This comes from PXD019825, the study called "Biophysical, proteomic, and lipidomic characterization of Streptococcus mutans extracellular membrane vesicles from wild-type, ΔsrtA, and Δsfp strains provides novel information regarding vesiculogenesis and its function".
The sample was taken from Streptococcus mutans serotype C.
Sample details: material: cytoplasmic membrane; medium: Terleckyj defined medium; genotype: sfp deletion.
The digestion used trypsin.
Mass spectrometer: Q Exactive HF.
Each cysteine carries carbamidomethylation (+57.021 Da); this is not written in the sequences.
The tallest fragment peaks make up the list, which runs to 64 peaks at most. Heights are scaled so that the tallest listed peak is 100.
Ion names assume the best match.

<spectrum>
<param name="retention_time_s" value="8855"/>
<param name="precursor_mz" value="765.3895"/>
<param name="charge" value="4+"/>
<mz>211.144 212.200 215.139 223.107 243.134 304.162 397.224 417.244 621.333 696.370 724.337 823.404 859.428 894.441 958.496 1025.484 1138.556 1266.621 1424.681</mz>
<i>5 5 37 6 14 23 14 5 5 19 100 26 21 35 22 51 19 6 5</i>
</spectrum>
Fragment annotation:
- y2 +ER, 304.162
- y6, 724.337
- y7 +V, 823.404
- y8 +A, 894.441
- y9 +M, 1025.484
- y10 +I, 1138.556
- y12 +GA, 1266.621
- y14 +GT, 1424.681
- b2 +EI, 243.134
- b5-H2O, 621.333
- a2, 215.139
- int. IP, 211.144
- int. PIW, 397.224
- int. PIWIAD, 696.370
Assignment: EIPIWIADYVLASYGTGAIMAVPAHDER
Estimated probability: 0.90
Modified residues: none
Elemental formula: C140H212N34O41S
Matched intensity: 86%
Cleavages seen: 9 of 27
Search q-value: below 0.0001
Stretches of unproven order: E1-I2, P3-Y14, G15-T16, G17-A18, P23-D26, E27-R28